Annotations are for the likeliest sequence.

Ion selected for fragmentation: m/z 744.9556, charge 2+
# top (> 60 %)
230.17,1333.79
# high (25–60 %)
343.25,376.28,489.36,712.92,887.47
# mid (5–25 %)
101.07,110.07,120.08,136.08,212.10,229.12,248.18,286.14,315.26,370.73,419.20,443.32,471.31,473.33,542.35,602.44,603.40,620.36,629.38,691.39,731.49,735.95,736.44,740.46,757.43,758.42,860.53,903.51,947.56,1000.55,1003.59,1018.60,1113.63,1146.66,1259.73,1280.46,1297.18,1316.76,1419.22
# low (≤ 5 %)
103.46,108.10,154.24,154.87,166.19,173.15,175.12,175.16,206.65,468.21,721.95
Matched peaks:
y(1) +K[TMT6plex]: 376.28
y(2) +L: 489.36
y(3) +L: 602.44
y(4) +E: 731.49
y(5) +E: 860.53
y(6) +S: 947.56
y(7) +A: 1018.60
y(8) +Q: 1146.66
b(1) +[TMT6plex]-L: 343.25
b(2) +Q: 471.31
b(3) +A: 542.35
b(4) +S: 629.38
b(5) +E: 758.42
b(6) +E: 887.47
b(7) +L: 1000.55
b(8) +L: 1113.63
a(1): 315.26
a(2): 443.32
prec-H2O^2: 735.95
prec-NH3^2: 736.44
Imm-Q: 101.07
whole tag: 230.17
Match: [TMT6plex]-LQASEELLK[TMT6plex] (confidence 99%)
PTMs: a TMT 6/10/11-plex tag on the N-terminus and a TMT 6/10/11-plex tag on K9 | Calculated mass: 1487.8965 Da | Precursor error: +0.1 ppm | Matched intensity: 56% | Bond coverage: 8 of 8 | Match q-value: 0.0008 | From protein: Nucleoside diphosphate kinase (NME2, A0ABI7Y4P9) | Termini: one end was not made by the enzyme

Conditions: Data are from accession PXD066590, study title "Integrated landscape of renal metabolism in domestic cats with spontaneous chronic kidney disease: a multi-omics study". In terms of species, the sample is from Felis catus. Conditions of this sample: material: kidney cortex. Protease used: trypsin. Mass spectrometer used: Orbitrap Fusion Lumos.